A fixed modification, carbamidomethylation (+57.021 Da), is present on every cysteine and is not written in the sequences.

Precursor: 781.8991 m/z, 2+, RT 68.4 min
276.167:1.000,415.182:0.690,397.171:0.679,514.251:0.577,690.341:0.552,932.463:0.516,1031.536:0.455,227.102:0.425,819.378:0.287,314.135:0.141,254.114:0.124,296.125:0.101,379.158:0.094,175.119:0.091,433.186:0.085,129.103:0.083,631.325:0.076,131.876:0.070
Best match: (ac)-TTSTVVIEPTTDTR 50%; or (ac)-TTSTVVLEPTTDTR 50%
Precursor neutral mass: 1561.784 Da
Labelled peaks (best match): y2 (276.167), b4-H2O (415.182), b5-H2O (514.251), y6 (690.341), y8 (932.463), y9 (1031.536), b2-H2O (227.102), y7 (819.378), b3-H2O (314.135), y1 (175.119), b4 (433.186), b6 (631.325)

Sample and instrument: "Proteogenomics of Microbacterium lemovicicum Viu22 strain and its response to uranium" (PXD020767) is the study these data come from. This sample is of Microbacterium sp. LEw-1055 origin. Sample conditions: strain: Viu22. Protein cleavage by trypsin. Mass spectrometer: Q Exactive HF.